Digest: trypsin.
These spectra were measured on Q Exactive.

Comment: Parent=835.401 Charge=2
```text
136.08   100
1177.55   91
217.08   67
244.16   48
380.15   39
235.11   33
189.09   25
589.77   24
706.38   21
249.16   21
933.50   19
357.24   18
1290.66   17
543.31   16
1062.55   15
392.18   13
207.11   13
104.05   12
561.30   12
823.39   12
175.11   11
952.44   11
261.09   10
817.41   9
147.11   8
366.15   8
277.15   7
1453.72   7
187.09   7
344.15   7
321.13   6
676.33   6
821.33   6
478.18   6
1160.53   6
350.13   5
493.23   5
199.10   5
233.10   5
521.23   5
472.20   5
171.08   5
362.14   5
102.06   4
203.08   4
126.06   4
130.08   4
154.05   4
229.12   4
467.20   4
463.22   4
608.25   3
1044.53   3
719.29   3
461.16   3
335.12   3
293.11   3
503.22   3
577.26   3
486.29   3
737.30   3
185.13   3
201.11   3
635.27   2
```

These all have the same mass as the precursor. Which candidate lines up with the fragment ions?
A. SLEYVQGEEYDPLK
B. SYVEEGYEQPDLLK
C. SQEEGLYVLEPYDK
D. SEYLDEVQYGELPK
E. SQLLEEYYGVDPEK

SEYLDEVQYGELPK, choice D. The number of matched b and y ions is 2 for A, 3 for B, 1 for C, 14 for D and 1 for E.

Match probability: 99%
Fragment annotation: 147.11 -> y1 | 244.16 -> y2 | 486.29 -> y4 | 543.31 -> y5 | 706.38 -> y6 | 933.50 -> y8 | 1062.55 -> y9 | 1290.66 -> y11 | 1453.72 -> y12 | 217.08 -> b2 | 380.15 -> b3 | 493.23 -> b4 | 608.25 -> b5 | 737.30 -> b6 | 817.41 -> y7-NH3 | 1044.53 -> y9-H2O | 362.14 -> b3-H2O | 719.29 -> b6-H2O | 189.09 -> a2 | 229.12 -> int. LD | 249.16 -> int. YL-CO | 277.15 -> int. YL | 293.11 -> int. EY | 344.15 -> int. DEV | 350.13 -> int. YGE | 392.18 -> int. YLD | 463.22 -> int. YGEL | 472.20 -> int. DEVQ | 521.23 -> int. EYLD | 102.06 -> imm. E | 136.08 -> imm. Y